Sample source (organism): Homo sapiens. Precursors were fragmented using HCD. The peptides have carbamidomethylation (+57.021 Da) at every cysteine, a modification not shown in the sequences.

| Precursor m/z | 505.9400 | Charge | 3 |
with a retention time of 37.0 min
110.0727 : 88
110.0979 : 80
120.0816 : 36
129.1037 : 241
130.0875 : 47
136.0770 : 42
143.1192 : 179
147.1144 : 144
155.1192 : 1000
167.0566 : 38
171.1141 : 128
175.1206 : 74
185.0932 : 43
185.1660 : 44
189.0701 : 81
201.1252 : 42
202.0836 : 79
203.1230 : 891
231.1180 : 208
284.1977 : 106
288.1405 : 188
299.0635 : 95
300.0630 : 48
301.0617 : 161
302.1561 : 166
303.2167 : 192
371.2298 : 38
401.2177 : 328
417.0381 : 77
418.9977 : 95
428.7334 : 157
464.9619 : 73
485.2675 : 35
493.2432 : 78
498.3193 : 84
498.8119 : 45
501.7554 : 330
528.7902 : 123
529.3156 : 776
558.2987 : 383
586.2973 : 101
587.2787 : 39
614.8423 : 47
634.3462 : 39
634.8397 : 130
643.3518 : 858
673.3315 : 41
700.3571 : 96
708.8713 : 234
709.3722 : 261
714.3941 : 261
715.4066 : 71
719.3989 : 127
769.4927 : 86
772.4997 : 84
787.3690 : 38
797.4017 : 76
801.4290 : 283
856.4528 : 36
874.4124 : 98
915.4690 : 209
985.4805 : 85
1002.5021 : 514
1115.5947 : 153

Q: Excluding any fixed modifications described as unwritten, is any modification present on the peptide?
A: No reportable modification.

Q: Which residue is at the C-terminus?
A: That is lysine (K).

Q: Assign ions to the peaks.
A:
147.1144	y1 +K
303.2167	y2 +R
529.3156	y4 +PE
714.3941	y6 +GQ
801.4290	y7 +S
915.4690	y8 +N
1002.5021	y9 +S
501.7554	y9(2+)
1115.5947	y10 +L
558.2987	y10(2+)
614.8423	y11(2+) +L
643.3518	y12(2+) +G
708.8713	y13(2+) +M
231.1180	b2 +VM
288.1405	b3 +G
129.1037	y1-18
130.0875	y1-17
985.4805	y9-17
493.2432	y9-17(2+)
634.3462	y12-18(2+)
634.8397	y12-17(2+)
700.3571	y13-17(2+)
203.1230	a2
143.1192	int GL-28
171.1141	int GL
189.0701	int MG
201.1252	int LS
202.0836	int SN
284.1977	int GLL
302.1561	int MGL
371.2298	int GLLS
709.3722	y13(2+)+i

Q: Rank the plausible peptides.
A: VMGLLSNSGQPERK - 99%

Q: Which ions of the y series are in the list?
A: y1, y2, y4, y6, y7, y8, y9, y10, y11, y12 and y13.

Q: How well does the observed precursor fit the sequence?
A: The mass error is +7.0 ppm, as the calculated m/z is 505.9364.

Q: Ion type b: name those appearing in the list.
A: b2 and b3.

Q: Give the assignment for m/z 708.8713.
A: Identity of m/z 708.8713: y13(2+) - the last 13 residues (MGLLSNSGQPERK), charge 2+.